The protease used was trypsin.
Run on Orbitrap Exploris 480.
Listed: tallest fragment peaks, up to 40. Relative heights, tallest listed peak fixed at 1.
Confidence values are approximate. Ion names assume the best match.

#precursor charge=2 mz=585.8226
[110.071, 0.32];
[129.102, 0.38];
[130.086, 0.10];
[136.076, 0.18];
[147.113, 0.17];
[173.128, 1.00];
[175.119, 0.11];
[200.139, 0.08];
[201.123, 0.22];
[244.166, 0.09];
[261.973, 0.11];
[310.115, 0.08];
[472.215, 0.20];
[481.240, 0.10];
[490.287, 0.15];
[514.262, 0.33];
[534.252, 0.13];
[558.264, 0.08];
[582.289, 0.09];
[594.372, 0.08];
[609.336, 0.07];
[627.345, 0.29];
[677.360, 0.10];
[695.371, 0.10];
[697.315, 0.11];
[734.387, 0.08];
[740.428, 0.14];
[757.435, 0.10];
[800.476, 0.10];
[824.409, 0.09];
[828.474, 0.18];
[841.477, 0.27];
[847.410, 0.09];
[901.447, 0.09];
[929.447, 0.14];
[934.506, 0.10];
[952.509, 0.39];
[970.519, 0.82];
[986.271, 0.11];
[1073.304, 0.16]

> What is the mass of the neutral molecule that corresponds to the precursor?
A neutral mass of 1169.631 Da follows from (m/z − 1.00728) × 2.

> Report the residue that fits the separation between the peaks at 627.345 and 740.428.
Here the gap is 113.083, a match for leucine or isoleucine (L/I) with its residue mass of 113.084.

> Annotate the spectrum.
110.071 [immonium H], 129.102 [y1-H2O], 130.086 [y1-NH3], 147.113 [y1], 173.128 [a2], 201.123 [b2], 481.240 [ETIH internal], 490.287 [y4], 609.336 [y5-H2O], 627.345 [y5], 740.428 [y6], 841.477 [y7], 952.509 [y8-H2O], 970.519 [y8]

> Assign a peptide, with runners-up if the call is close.
SIETIHTLEK
Estimated confidence: 0.99

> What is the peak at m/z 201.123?
Identity of m/z 201.123: b2 - the first 2 residues (SI), charge 1+.

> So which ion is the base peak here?
Peak m/z 173.128 -> a2: the first 2 residues (SI), charge 1+, minus CO.

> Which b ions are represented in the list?
b2.

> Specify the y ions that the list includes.
y1, y4, y5, y6, y7 and y8.